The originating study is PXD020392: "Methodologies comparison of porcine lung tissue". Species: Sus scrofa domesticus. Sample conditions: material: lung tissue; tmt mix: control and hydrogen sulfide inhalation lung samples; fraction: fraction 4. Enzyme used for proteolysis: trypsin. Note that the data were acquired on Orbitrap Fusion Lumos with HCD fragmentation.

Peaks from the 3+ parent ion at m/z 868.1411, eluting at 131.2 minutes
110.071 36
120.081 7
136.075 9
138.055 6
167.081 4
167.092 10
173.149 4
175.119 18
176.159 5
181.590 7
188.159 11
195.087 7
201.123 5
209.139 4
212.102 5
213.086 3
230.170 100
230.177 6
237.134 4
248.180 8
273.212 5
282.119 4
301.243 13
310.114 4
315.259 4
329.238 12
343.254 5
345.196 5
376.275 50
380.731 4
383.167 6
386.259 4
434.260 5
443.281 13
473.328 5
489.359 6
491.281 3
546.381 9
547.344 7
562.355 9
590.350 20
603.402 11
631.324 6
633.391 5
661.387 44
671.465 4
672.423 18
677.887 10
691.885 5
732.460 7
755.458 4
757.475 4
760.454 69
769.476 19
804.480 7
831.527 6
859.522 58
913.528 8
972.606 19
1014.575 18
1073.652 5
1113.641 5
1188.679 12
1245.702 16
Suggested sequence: (+229.16)-VNFAVVITDGHVTGSP(+15.99)C(+57.02)GGIK(+229.16)
How sure: moderate
Annotation:
110.071 36 imm. H
120.081 7 imm. F
136.075 9 unknown
138.055 6 unknown
167.081 4 unknown
167.092 10 int GH-28
173.149 4 unknown
175.119 18 unknown
176.159 5 unknown
181.590 7 unknown
188.159 11 unknown
195.087 7 int GH
201.123 5 int VT
209.139 4 int HV-28
212.102 5 unknown
213.086 3 unknown
230.170 100 tag ion
230.177 6 unknown
237.134 4 int HV
248.180 8 unknown
273.212 5 unknown
282.119 4 unknown
301.243 13 a1
310.114 4 int DGH
315.259 4 unknown
329.238 12 b1
343.254 5 unknown
345.196 5 unknown
376.275 50 y1
380.731 4 unknown
383.167 6 unknown
386.259 4 unknown
434.260 5 unknown
443.281 13 b2
473.328 5 unknown
489.359 6 y2
491.281 3 unknown
546.381 9 y3
547.344 7 unknown
562.355 9 a3
590.350 20 b3
603.402 11 y4
631.324 6 unknown
633.391 5 a4
661.387 44 b4
671.465 4 unknown
672.423 18 unknown
677.887 10 unknown
691.885 5 b11^2
732.460 7 a5
755.458 4 unknown
757.475 4 unknown
760.454 69 b5
769.476 19 unknown
804.480 7 unknown
831.527 6 a6
859.522 58 b6
913.528 8 unknown
972.606 19 b7
1014.575 18 unknown
1073.652 5 b8
1113.641 5 unknown
1188.679 12 b9
1245.702 16 b10